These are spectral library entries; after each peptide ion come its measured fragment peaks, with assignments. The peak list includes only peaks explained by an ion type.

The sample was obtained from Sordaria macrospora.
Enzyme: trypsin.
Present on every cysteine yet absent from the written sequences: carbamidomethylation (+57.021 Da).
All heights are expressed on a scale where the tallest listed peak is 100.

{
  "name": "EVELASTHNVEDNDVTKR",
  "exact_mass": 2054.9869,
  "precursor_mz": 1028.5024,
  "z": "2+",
  "ms2": [[175.119,24,"y1"],[201.124,6,"a2"],[211.108,6,"b2-18"],[229.118,8,"b2"],[243.134,4,"int(EL)"],[303.215,3,"y2"],[340.151,8,"b3-18"],[358.161,20,"b3"],[404.262,9,"y3"],[453.236,8,"b4-18"],[471.247,9,"b4"],[503.330,26,"y4"],[524.274,3,"b5-18"],[542.283,7,"b5"],[618.357,4,"y5"],[663.822,4,"y11(2+)"],[712.354,3,"b7-18"],[732.400,34,"y6"],[757.865,6,"y13(2+)"],[793.387,3,"y14(2+)"],[839.429,3,"a8"],[847.427,14,"y7"],[867.418,9,"b8"],[976.468,26,"y8"],[981.461,10,"b9"],[1019.990,100,"parent-17(2+)"],[1075.532,20,"y9"],[1080.536,10,"b10"],[1172.552,4,"y10-17"],[1189.583,34,"y10"],[1191.572,3,"b11-18"],[1209.575,3,"b11"],[1210.569,5,"b11 isotope"],[1324.604,10,"b12"],[1326.636,37,"y11"],[1427.683,16,"y12"],[1497.691,5,"y13-17"],[1514.718,27,"y13"],[1536.660,3,"b14-17"],[1553.669,7,"b14"],[1554.672,8,"b14 isotope"],[1568.735,3,"y14-17"],[1585.756,12,"y14"],[1586.759,18,"y14 isotope"],[1881.887,11,"b17"]]
}
ID confidence: secure, 99%

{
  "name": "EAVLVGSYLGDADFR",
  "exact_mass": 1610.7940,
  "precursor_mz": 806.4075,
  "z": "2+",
  "ms2": [[120.080,2,"immonium F"],[136.076,1,"immonium Y"],[173.092,3,"a2"],[175.119,4,"y1"],[183.076,3,"b2-18"],[185.165,6,"int(VL-28)"],[201.087,19,"b2"],[213.160,7,"int(VL)"],[272.162,2,"a3"],[282.145,7,"b3-18"],[284.197,3,"int(AVL)"],[300.155,34,"b3"],[305.163,1,"y2-17"],[322.188,29,"y2"],[385.245,4,"a4"],[395.230,5,"b4-18"],[413.239,15,"b4"],[484.314,2,"a5"],[508.252,10,"y4"],[512.308,2,"b5"],[623.275,3,"y5"],[680.300,17,"y6"],[793.385,13,"y7"],[956.446,11,"y8"],[1043.482,14,"y9"],[1082.482,7,"y10-18"],[1100.502,100,"y10"],[1199.568,34,"y11"],[1312.650,14,"y12"]]
}
ID confidence: secure, 99%

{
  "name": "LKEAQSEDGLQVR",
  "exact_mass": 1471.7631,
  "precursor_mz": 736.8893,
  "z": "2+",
  "ms2": [[102.056,3,"immonium E"],[175.119,24,"y1"],[225.159,5,"b2-17"],[242.186,59,"b2"],[274.188,5,"y2"],[286.141,20,"int(DGL)"],[311.133,6,"int(EAQ-18)"],[329.144,3,"int(EAQ)"],[329.184,4,"b6(2+)"],[353.220,10,"b3-18"],[371.229,47,"b3"],[402.245,10,"y3"],[442.268,10,"b4"],[570.323,7,"b5"],[572.351,71,"y5"],[680.340,3,"y12(2+)"],[687.385,19,"y6"],[728.384,4,"parent-17(2+)"],[816.424,24,"y7"],[901.425,7,"b8"],[903.456,100,"y8"],[1013.502,4,"y9-18"],[1014.484,26,"y9-17"],[1031.509,24,"y9"],[1102.553,41,"y10"],[1231.585,36,"y11"]]
}
ID confidence: secure, 99%